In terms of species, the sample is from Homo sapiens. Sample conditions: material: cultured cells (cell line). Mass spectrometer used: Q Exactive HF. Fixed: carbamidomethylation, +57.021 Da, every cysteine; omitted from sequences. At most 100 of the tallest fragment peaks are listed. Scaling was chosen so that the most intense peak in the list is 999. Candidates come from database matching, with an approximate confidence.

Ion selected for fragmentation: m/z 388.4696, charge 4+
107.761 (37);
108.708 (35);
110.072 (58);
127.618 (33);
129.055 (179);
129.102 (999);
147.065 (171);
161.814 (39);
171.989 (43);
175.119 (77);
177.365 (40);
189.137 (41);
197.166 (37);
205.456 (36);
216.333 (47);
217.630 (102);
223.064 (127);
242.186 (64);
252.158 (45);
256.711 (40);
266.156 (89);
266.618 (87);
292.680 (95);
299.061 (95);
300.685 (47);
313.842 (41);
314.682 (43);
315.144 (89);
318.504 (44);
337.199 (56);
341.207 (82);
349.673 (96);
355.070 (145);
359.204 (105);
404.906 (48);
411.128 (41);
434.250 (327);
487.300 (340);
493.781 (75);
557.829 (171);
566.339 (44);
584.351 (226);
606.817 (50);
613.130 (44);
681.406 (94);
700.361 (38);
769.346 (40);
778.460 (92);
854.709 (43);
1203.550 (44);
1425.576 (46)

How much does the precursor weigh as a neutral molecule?
1549.849 Da = 4 × (m/z − 1.00728).

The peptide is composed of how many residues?
The peptide is 13 residues long.

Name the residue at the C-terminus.
The residue is lysine (K).

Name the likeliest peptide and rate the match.
- LKPPRT[Phospho]PPPPSRK [firm]

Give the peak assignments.
y1-H2O (129.102), y4 (487.300), y5 (584.351), y10-H3PO4(2+) (557.829), y5(2+) (292.680), y6 (681.406), y7 (778.460), y6(2+) (341.207), b2 (242.186), y10(2+) (606.817), y5-H2O (566.339)

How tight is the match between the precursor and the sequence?
By calculation the m/z is 388.4696, which means an error of -0.1 ppm.